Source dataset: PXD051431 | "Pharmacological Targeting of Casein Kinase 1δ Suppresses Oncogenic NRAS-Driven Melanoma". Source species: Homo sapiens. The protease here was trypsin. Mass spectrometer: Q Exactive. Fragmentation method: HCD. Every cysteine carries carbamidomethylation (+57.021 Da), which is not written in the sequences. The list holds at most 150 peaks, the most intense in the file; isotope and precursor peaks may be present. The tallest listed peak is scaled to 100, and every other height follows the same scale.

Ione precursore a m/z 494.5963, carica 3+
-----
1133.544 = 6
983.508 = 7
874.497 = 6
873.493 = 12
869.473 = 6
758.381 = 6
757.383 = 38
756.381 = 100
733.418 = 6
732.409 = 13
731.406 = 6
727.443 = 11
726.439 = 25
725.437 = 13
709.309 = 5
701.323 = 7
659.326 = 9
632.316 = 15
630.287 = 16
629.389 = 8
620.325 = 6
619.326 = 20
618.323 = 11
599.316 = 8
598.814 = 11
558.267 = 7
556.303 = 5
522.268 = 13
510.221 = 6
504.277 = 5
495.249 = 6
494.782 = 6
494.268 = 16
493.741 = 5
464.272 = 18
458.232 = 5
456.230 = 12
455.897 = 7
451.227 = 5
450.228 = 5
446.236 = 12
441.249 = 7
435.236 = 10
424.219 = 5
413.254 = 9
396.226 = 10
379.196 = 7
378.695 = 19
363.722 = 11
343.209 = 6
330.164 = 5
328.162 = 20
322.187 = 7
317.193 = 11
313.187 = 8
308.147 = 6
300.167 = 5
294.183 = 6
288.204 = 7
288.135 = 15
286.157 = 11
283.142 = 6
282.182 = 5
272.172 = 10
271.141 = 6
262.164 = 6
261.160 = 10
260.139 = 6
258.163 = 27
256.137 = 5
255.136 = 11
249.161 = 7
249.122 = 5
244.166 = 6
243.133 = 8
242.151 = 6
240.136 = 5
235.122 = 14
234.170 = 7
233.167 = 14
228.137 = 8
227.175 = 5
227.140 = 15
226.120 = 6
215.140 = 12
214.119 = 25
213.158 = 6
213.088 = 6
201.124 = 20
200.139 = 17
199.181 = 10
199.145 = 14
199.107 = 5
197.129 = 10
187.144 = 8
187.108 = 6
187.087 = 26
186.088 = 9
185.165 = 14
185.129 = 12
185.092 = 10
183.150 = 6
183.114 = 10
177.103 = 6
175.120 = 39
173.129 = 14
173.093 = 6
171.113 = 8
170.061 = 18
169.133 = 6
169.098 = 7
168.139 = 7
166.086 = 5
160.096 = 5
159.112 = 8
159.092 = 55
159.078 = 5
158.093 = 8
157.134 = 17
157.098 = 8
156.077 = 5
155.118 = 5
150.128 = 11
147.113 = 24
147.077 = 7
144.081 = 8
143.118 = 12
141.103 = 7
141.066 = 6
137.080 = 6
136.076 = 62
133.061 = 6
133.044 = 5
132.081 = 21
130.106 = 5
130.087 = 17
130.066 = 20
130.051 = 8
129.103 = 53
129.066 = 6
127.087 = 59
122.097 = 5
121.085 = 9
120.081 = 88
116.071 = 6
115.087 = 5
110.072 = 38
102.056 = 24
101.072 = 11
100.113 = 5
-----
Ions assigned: [(110.072, "Imm-H"), (136.076, "Imm-Y"), (137.080, "Imm-Y iso1"), (158.093, "y1-NH3"), (159.092, "Imm-W"), (160.096, "Imm-W iso1"), (175.120, "y1"), (214.119, "internal GGV"), (258.163, "a2"), (271.141, "internal GVN"), (286.157, "b2"), (328.162, "internal GGVN"), (330.164, "y5++"), (378.695, "y6++"), (379.196, "y6++ iso1"), (435.236, "y3"), (522.268, "y4"), (598.814, "y11++"), (599.316, "y11++ iso1"), (659.326, "y5"), (756.381, "y6"), (757.383, "y6 iso1"), (758.381, "y6 iso2"), (869.473, "y7"), (983.508, "y8")]
Candidates:
1. VWGGVNIPHSPYR (0.99)
Formula: C69H100N20O17 | Calculated mass: 1480.7575 Da | Precursor error: +6.4 ppm | Cleavages seen: 8 of 12 | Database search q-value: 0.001 | Protein: Filamin-B (FLNB, O75369) | Species: Homo sapiens | Specificity: one end was not made by the enzyme